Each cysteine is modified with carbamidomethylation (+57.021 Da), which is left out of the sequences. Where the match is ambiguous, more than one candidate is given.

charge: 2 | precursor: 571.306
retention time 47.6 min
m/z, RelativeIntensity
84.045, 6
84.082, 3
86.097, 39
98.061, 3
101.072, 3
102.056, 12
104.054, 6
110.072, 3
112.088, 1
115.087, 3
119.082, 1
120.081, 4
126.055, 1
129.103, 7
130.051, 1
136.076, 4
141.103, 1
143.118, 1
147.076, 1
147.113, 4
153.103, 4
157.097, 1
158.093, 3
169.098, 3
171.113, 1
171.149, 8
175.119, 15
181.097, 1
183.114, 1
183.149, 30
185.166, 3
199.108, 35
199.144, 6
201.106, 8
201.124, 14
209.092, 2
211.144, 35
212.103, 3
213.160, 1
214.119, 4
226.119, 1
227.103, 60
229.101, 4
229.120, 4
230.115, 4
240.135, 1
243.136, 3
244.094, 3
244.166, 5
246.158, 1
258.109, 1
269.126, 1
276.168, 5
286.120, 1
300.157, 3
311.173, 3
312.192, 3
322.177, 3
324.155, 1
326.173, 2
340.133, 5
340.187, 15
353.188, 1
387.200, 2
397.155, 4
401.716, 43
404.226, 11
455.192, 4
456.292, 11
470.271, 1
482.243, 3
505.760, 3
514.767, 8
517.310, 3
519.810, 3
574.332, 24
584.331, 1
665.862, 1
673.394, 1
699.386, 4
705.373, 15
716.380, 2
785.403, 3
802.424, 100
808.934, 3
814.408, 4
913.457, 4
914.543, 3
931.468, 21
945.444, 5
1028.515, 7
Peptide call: LPEPMGIQTR
Chance of being right: 99%
Mods: none
Molecular formula: C49H84N14O15S
Bond coverage: 9 of 9
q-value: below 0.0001
Protein's organism: Paracoccus denitrificans
Measured neutral mass: 1140.597 Da
Ion assignments:
802.424: y7
227.103: int(PE)
401.716: y7^2+
86.097: Imm-L/I
211.144: b2
199.108: int(PE-28)
183.149: a2
574.332: y5
931.468: y8
175.119: y1
340.187: b3
705.373: y6
102.056: Imm-E
404.226: y3
514.767: y9^2+
201.106: int(PM-28)
1028.515: y9
84.045: Imm-E-18
104.054: Imm-M
276.168: y2
229.101: int(PM)
913.457: y8-18
230.115: int(QT)
312.192: a3
101.072: Imm-Q
212.103: int(QT-18)
785.403: y7-17
517.310: y4
505.760: y9-18^2+
158.093: y1-17
322.177: b3-18
387.200: y3-17
209.092: int(PE-18)
324.155: int(PEP)
143.118: int(GI-28)
171.113: int(GI)
286.120: int(PMG)
112.088: Imm-R-17
353.188: y6^2+

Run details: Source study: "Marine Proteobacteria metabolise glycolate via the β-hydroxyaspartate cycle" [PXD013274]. The sample is from Paracoccus denitrificans PD1222. Experimental condition: strain: PD1222; material: cells; time: mid-exponential phase; extract: SDS lysate, tryptic peptides (SP3). Cleavage enzyme: trypsin. Spectra from Q Exactive.